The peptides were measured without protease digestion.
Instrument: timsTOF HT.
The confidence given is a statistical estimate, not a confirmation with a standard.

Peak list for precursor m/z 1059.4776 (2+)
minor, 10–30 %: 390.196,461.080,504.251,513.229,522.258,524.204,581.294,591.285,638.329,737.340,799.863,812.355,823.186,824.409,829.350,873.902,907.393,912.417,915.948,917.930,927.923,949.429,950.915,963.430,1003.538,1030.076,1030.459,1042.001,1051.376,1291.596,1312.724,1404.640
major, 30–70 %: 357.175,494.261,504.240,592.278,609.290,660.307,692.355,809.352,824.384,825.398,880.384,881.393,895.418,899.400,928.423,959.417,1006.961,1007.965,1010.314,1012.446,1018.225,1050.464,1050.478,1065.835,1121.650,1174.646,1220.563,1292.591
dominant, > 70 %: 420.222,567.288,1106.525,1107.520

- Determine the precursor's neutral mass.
  Subtract 1.00728 from the m/z and multiply the result by 2: 2116.941 Da.

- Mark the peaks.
  * 420.222 = y4+
* 567.288 = y5+ +F
* 638.329 = y6+ +A
* 824.384 = y8+ +DA
* 895.418 = y9+ +A
* 1106.525 = y11+ +PN
* 1220.563 = y12+ +N
* 1291.596 = y13+ +A
* 959.417 = y19++
* 522.258 = b5+
* 609.290 = b6+ +S
* 1012.446 = b10+
* 927.923 = b18++
* 963.430 = b19++ +A
* 1006.961 = b20++ +S
* 1404.640 = y14-H2O+
* 907.393 = y18-NH3++
* 950.915 = y19-NH3++
* 357.175 = b4-H2O+
* 504.240 = b5-H2O+
* 591.285 = b6-H2O+
* 809.352 = b8-H2O+
* 880.384 = b9-H2O+
* 494.261 = a5+
* 581.294 = a6+
* 1050.478 = precursor-H2O++
* 928.423 = b18++ isotope
* 1107.520 = y11+ isotope

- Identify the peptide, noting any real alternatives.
  1) SLSSFSSMANPNADAAFRASS (0.99)